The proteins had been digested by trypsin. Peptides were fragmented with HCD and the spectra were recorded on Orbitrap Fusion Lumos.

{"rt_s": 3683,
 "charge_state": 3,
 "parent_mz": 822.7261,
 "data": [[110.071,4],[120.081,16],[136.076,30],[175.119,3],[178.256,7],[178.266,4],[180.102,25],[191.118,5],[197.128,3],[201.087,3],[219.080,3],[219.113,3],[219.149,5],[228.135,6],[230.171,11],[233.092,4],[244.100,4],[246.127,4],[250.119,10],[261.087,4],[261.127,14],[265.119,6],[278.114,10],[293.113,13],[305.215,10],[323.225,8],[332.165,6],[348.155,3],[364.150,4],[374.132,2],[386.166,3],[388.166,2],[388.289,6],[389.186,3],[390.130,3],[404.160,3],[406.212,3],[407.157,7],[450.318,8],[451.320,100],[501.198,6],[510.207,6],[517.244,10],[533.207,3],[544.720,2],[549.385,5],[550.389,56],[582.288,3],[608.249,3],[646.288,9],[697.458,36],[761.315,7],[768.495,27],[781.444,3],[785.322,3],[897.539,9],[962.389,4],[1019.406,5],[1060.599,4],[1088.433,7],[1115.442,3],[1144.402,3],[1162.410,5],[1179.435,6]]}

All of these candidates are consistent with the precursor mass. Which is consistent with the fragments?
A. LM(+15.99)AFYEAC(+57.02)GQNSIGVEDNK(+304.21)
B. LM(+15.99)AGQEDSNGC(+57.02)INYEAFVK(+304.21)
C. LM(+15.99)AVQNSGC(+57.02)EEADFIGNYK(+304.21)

The answer is B, LM(+15.99)AGQEDSNGC(+57.02)INYEAFVK(+304.21). b and y ions that find a matching peak: 3 for A, 15 for B and 3 for C.

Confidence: 0.99
Identified fragments:
m/z 120.081: F immonium
m/z 136.076: Y immonium
m/z 191.118: internal-AF-CO
m/z 197.128: b2-CH4SO
m/z 201.087: internal-EA
m/z 219.080: internal-M(+15.99)A
m/z 219.113: internal-AF
m/z 228.135: internal-IN
m/z 250.119: internal-NY-CO
m/z 261.127: b2
m/z 265.119: internal-YE-CO
m/z 278.114: internal-NY
m/z 293.113: internal-YE
m/z 305.215: cleaved tag
m/z 332.165: b3
m/z 348.155: internal-EAF
m/z 364.150: internal-YEA
m/z 374.132: internal-DSNG
m/z 386.166: internal-AGQE
m/z 388.166: internal-C(+57.02)IN
m/z 389.186: b4
m/z 404.160: internal-M(+15.99)AGQ
m/z 407.157: internal-NYE
m/z 451.320: y1
m/z 517.244: b5
m/z 550.389: y2
m/z 582.288: b6-CH4SO
m/z 646.288: b6
m/z 697.458: y3
m/z 761.315: b7
m/z 768.495: y4
m/z 897.539: y5
m/z 962.389: b9
m/z 1019.406: b10
m/z 1060.599: y6
m/z 1115.442: b11-CH4SO
m/z 1162.410: b11-NH3
m/z 1179.435: b11